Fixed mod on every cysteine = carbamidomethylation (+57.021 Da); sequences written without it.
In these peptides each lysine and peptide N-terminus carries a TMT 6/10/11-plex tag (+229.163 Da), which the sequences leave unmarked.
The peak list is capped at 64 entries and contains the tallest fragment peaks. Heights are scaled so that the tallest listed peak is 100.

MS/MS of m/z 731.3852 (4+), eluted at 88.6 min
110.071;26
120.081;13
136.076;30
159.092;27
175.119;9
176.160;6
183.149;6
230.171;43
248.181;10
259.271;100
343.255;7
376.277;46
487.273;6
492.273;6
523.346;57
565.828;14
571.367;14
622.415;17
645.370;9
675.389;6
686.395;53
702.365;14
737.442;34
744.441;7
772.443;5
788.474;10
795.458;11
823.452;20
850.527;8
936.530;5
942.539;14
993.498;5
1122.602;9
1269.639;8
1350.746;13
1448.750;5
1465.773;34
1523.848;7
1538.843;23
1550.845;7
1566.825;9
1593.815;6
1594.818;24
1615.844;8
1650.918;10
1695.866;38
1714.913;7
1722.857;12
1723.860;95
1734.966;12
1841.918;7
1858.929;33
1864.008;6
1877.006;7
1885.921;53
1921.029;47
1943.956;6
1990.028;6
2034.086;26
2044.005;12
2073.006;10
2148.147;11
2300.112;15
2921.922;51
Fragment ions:
mz,ion
1723.860,b10
523.346,y2
376.277,y1
230.171,intact tag
1695.866,a10
737.442,y4
1465.773,b8
136.076,imm(Y)
159.092,imm(W)
1594.818,b9
622.415,y3
702.365,b4
120.081,imm(F)
1350.746,b7
2073.006,b12
1566.825,a9
850.527,y5
487.273,b2
1448.750,b8-NH3
Assignment: EQTNYQKDEEYWLDVFK [confident, 99%]
Chemical formula: C126[13C]12H203N26[15N]3O40; Calculated mass: 2921.5056 Da; Precursor error: +2.1 ppm; Explained intensity: 42%; Protein: Surfactin synthase subunit 2 (srfAB, Q04747); Location: 1223-1239; Taxon: Bacillus subtilis; Neutral mass: 2921.512 Da; Residues whose order the peaks leave open: E1-Q2, T3-N4, Y5-K7, Y11-W12

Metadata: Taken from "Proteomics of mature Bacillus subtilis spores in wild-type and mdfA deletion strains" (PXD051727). Species sampled: Bacillus subtilis PY79. Experimental condition: strain: PY79; material: mature spores; extract: high pH reversed-phase peptide fraction; fraction: 4. The proteins were cleaved with trypsin. The peptides were measured on Orbitrap Fusion.